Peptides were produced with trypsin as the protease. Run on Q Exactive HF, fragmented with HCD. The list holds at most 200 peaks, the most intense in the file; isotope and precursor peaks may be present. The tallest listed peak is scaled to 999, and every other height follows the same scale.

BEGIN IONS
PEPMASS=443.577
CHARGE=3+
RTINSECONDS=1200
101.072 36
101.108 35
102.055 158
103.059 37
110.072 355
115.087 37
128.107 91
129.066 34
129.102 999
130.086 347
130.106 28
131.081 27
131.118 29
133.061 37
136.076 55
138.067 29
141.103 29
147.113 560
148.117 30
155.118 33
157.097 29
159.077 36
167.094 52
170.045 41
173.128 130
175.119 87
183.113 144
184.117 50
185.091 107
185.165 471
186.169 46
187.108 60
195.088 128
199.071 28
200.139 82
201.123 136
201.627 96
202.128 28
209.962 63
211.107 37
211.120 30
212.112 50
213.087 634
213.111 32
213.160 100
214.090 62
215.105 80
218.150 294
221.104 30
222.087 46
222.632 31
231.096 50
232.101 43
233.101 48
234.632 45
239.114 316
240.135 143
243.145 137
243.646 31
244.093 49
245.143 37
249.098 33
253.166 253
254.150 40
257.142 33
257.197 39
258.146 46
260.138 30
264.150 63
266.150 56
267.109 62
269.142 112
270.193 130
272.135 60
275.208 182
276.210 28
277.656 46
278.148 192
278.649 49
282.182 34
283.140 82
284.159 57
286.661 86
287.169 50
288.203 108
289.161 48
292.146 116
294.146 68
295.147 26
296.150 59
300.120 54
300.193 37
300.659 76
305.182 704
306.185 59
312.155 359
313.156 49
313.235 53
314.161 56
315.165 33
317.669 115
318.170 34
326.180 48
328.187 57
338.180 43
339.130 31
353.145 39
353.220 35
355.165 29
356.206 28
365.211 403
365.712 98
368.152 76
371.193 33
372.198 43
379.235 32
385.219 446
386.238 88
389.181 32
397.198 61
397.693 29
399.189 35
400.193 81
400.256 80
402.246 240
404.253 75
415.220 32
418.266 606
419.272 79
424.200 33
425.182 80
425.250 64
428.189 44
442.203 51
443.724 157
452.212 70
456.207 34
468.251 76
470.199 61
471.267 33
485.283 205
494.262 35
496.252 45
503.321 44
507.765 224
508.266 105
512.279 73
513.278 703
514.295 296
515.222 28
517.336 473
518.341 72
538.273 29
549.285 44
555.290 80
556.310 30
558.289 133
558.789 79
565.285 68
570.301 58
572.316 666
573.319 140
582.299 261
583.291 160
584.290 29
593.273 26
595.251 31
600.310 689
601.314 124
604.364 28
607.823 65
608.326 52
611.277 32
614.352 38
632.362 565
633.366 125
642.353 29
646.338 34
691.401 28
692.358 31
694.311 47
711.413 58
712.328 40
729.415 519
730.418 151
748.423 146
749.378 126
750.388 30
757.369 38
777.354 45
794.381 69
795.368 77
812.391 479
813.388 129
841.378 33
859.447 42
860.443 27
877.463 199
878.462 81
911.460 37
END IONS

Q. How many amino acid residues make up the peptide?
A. Residue count: 12.

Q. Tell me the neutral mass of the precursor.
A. 1327.709 Da, found by subtracting 1.00728 from the m/z and multiplying the difference by 3.

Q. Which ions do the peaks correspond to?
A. 101.072 (immonium Q) | 101.108 (immonium K) | 129.102 (y1-H2O+) | 130.086 (y1-NH3+) | 130.106 (y1-H2O+ isotope) | 131.081 (internal-SA-CO) | 147.113 (y1+) | 148.117 (y1+ isotope) | 157.097 (internal-SP-CO) | 159.077 (internal-SA) | 185.091 (internal-SP) | 185.165 (internal-VL-CO) | 186.169 (internal-VL-CO isotope) | 187.108 (internal-DV-CO) | 200.139 (y2-H2O+) | 201.123 (y2-NH3+) | 202.128 (y2-NH3+ isotope) | 213.087 (internal-PD) | 213.160 (internal-VL) | 214.090 (internal-PD isotope) | 215.105 (internal-DV) | 218.150 (y2+) | 244.093 (internal-DQ) | 253.166 (b2-NH3+) | 257.142 (b4++) | 270.193 (b2+) | 272.135 (internal-RD) | 282.182 (internal-VLS-H2O) | 287.169 (y3-H2O+) | 292.146 (b5-NH3++) | 300.120 (internal-SPD) | 300.193 (internal-VLS) | 300.659 (b5++) | 305.182 (y3+) | 306.185 (y3+ isotope) | 312.155 (internal-PDV) | 313.156 (internal-PDV isotope) | 328.187 (internal-DVL) | 356.206 (y7-H2O++) | 365.211 (y7++) | 365.712 (y7++ isotope) | 385.219 (b3+) | 397.693 (b7-H2O++) | 399.189 (internal-SPDV) | 400.193 (internal-RDQ) | 400.256 (y4-H2O+) | 415.220 (internal-DVLS) | 418.266 (y4+) | 419.272 (y4+ isotope) | 485.283 (a4+) | 496.252 (b4-NH3+) | 513.278 (b4+) | 517.336 (y5+) | 518.341 (y5+ isotope) | 572.316 (a5+) | 573.319 (a5+ isotope) | 582.299 (b5-H2O+) | 600.310 (b5+) | 601.314 (b5+ isotope) | 614.352 (y6-H2O+) | 632.362 (y6+) | 633.366 (y6+ isotope) | 729.415 (y7+) | 730.418 (y7+ isotope) | 794.381 (b7-H2O+) | 795.368 (b7-NH3+) | 812.391 (b7+) | 813.388 (b7+ isotope) | 911.460 (b8+)

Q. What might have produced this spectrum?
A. {"LRDQSPDVLSAK": "99%"}

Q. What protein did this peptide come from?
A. Inter-alpha-trypsin inhibitor heavy chain 4 (ITIH4, A0A452RB11, Ursus americanus), residues 496 to 507; number of other genes with the same peptide: 1.

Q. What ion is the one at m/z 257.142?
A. Assignment for m/z 257.142: b4++, i.e. the first 4 residues (LRDQ), charge 2+.

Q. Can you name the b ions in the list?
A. b2, b3, b4, b5, b7 and b8.